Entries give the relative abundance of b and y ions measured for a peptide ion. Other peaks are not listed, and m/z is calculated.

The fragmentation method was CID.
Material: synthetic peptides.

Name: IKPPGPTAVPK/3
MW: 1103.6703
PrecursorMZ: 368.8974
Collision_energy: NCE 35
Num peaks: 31
147.113 1 y1
172.121 1 y3++
207.639 1 y4++
218.650 1 b4++
242.186 14 b2
244.166 4 y2
247.160 1 b5++
295.687 2 b6++
306.689 19 y6++
335.200 1 y7++
339.239 1 b3
343.234 2 y3
346.211 5 b7++
381.729 1 b8++
383.727 1 y8++
414.271 6 y4
431.263 2 b9++
432.253 100 y9++
436.292 1 b4
479.790 1 b10++
493.313 6 b5
496.300 81 y10++
515.319 7 y5
590.366 1 b6
612.372 2 y6
669.393 1 y7
691.414 1 b7
762.451 1 b8
766.446 1 y8
861.519 1 b9
863.499 1 y9

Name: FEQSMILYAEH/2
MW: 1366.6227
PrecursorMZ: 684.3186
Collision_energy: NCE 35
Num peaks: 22
277.118 18 b2
285.119 5 y2
356.156 26 y3
373.198 1 y6++
405.177 19 b3
482.234 1 y8++
492.209 8 b4
519.220 82 y4
546.263 43 y9++
610.784 4 y10++
623.249 34 b5
632.304 79 y5
736.333 30 b6
745.388 100 y6
849.417 38 b7
876.428 26 y7
963.460 53 y8
1012.481 21 b8
1083.518 7 b9
1091.519 42 y9
1212.561 8 b10
1220.562 1 y10

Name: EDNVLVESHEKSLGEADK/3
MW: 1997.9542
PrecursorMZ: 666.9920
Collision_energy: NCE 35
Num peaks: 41
231.613 1 y4++
245.077 1 b2
260.124 1 y5++
262.140 1 y2
333.177 2 y3
359.120 2 b3
360.182 1 y7++
424.230 2 y8++
458.188 3 b4
462.219 1 y4
488.751 2 y9++
512.241 1 b9++
519.241 4 y5
557.280 5 y10++
571.272 3 b5
576.762 1 b10++
600.796 12 y11++
632.325 3 y6
640.810 4 b11++
665.318 2 y12++
684.326 1 b12++
714.852 51 y13++
719.357 5 y7
740.868 3 b13++
769.378 1 b14++
771.394 100 y14++
799.383 1 b7
820.928 8 y15++
847.452 2 y8
869.418 1 b16++
877.950 11 y16++
886.415 1 b8
926.932 3 b17++
976.495 1 y9
1023.474 1 b9
1113.553 1 y10
1152.517 1 b10
1200.585 1 y11
1280.612 1 b11
1329.628 1 y12
1367.644 1 b12

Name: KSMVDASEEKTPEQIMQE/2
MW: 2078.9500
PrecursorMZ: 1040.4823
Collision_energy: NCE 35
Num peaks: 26
347.175 2 b3
407.159 7 y3
446.243 5 b4
489.216 2 b9++
520.244 7 y4
552.274 2 y9++
553.263 1 b10++
561.270 21 b5
603.787 1 b11++
632.307 11 b6
648.302 8 y5
652.314 3 b12++
681.316 2 y11++
719.339 8 b7
760.351 5 y13++
777.345 5 y6
780.864 4 b14++
817.864 3 y14++
837.406 27 b15++
848.382 20 b8
874.398 63 y7
902.926 48 b16++
966.956 100 b17++
975.445 43 y8
976.435 29 y17++
977.424 31 b9

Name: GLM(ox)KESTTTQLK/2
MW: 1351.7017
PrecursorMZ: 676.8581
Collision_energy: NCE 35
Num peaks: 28
260.197 10 y2
318.148 14 b3
331.663 1 b6++
346.203 1 y6++
382.186 4 b7++
388.255 5 y3
446.243 8 b4
454.240 1 y8++
483.234 1 b9++
489.303 16 y4
518.288 9 y9++
547.263 5 b10++
575.286 20 b5
590.351 14 y5
591.805 90 y10++
603.805 6 b11++
648.347 8 y11++
662.318 8 b6
691.398 17 y6
763.365 5 b7
778.430 82 y7
864.413 7 b8
907.473 100 y8
965.461 5 b9
1035.568 50 y9
1093.519 12 b10
1182.604 4 y10
1206.604 14 b11

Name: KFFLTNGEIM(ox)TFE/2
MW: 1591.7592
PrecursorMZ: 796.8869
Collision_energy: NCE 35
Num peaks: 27
276.171 5 b2
295.129 25 y2
376.211 1 b6++
396.177 26 y3
423.239 12 b3
469.243 1 b8++
536.323 48 b4
543.212 34 y4
599.302 6 b10++
637.371 38 b5
649.826 26 b11++
656.296 18 y5
723.360 100 b12++
751.414 18 b6
785.339 3 y6
808.435 4 b7
842.360 13 y7
937.478 41 b8
956.403 24 y8
1050.562 92 b9
1057.451 36 y9
1170.535 23 y10
1197.597 86 b10
1298.645 59 b11
1317.603 21 y11
1445.713 4 b12
1464.672 1 y12

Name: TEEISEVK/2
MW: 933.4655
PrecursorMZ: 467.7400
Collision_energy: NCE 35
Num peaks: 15
147.113 3 y1
231.098 42 b2
246.181 12 y2
288.174 1 y5++
360.140 14 b3
375.224 3 y3
417.216 1 y7++
462.256 9 y4
473.224 1 b4
560.256 1 b5
575.340 20 y5
689.299 4 b6
704.383 100 y6
788.367 3 b7
833.425 3 y7

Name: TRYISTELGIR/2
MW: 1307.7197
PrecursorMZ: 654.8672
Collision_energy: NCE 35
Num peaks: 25
258.156 14 b2
288.203 4 y2
294.179 2 y5++
311.171 2 b5++
345.224 13 y3
388.219 1 y7++
421.219 3 b3
426.217 2 b7++
458.309 97 y4
482.759 4 b8++
511.269 3 b9++
526.293 6 y9++
534.303 11 b4
587.351 12 y5
604.343 24 y10++
621.336 15 b5
688.399 19 y6
722.383 8 b6
775.431 52 y7
851.426 100 b7
888.515 31 y8
964.510 18 b8
1021.531 29 b9
1051.578 77 y9
1134.615 34 b10

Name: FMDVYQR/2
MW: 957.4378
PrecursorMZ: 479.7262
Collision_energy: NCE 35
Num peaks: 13
175.119 3 y1
279.116 19 b2
283.158 1 y4++
303.178 5 y2
394.143 23 b3
406.192 2 y6++
466.241 26 y3
493.212 5 b4
565.309 12 y4
656.275 3 b5
680.336 100 y5
784.333 3 b6
811.377 5 y6

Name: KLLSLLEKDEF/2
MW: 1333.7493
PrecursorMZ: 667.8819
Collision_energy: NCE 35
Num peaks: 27
242.186 5 b2
278.197 2 b5++
295.129 3 y2
334.150 1 y5++
355.270 20 b3
399.260 2 b7++
410.156 3 y3
442.302 8 b4
447.234 1 y7++
463.308 2 b8++
520.821 23 b9++
538.251 35 y4
547.292 3 y9++
555.386 23 b5
585.342 100 b10++
603.834 2 y10++
667.293 1 y5
668.471 1 b6
780.377 42 y6
797.513 39 b7
893.461 18 y7
925.608 22 b8
980.494 40 y8
1040.635 26 b9
1093.578 46 y9
1169.678 7 b10
1206.662 29 y10

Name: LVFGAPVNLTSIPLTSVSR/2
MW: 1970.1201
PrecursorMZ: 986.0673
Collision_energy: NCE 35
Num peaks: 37
360.228 1 b3
361.219 2 y3
417.250 1 b4
448.251 4 y4
480.280 1 y9++
488.287 11 b5
549.299 3 y5
585.340 1 b6
587.346 1 y11++
662.383 1 y6
684.408 4 b7
742.428 7 y14++
759.436 100 y7
777.946 1 y15++
798.451 2 b8
806.457 3 y16++
872.520 9 y8
879.991 25 y17++
911.535 8 b9
929.525 1 y18++
959.552 12 y9
1012.583 3 b10
1060.600 24 y10
1099.615 3 b11
1173.684 6 y11
1212.699 23 b12
1287.727 10 y12
1386.795 1 y13
1422.836 1 b14
1483.848 39 y14
1523.883 1 b15
1554.885 1 y15
1610.915 1 b16
1611.906 2 y16
1709.984 1 b17
1758.975 1 y17
1797.016 1 b18

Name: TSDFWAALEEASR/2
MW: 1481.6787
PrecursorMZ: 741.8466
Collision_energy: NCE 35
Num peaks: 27
262.151 11 y2
304.114 8 b3
333.188 9 y3
352.682 1 y6++
388.201 1 y7++
451.182 12 b4
462.231 37 y4
516.759 1 y9++
590.293 6 y10++
591.273 70 y5
637.262 36 b5
647.807 1 y11++
691.323 5 y12++
704.357 63 y6
708.299 36 b6
775.394 85 y7
779.336 21 b7
846.432 100 y8
892.420 31 b8
1021.463 22 b9
1032.511 58 y9
1150.505 11 b10
1179.579 10 y10
1221.542 20 b11
1294.606 10 y11
1308.574 7 b12
1381.638 1 y12